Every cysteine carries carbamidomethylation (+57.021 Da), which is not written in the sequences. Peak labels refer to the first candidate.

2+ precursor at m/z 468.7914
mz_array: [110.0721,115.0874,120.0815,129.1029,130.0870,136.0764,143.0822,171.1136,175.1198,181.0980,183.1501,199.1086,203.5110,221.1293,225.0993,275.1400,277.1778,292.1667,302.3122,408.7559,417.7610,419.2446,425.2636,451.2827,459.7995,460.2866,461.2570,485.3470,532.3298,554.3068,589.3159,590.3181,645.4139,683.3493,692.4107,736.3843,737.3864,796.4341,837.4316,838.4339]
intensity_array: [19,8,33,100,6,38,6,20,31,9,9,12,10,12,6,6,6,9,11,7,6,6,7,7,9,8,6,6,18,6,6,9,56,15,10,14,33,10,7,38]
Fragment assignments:
mz,ion
175.1198,y1 +R
419.2446,y3 +ML
532.3298,y4 +I
645.4139,y5 +L
292.1667,b2 +YK
275.1400,b2-NH3
136.0764,imm Y
Assignment: YKLIMLR (confidence 99%)
Modified residues: none | Chemical formula: C44H77N11O9S | Calculated monoisotopic mass: 935.5626 Da | Cleavages seen: 4 of 6 | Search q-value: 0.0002 | Residues whose order the peaks leave open: Y1-K2, M5-L6

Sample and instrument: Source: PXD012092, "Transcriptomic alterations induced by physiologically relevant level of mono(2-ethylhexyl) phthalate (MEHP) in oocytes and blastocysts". Sample species: Bos taurus. Sample conditions: material: in vitro matured oocytes (pool of 200). Digestion enzyme: trypsin. Data acquired on Q Exactive.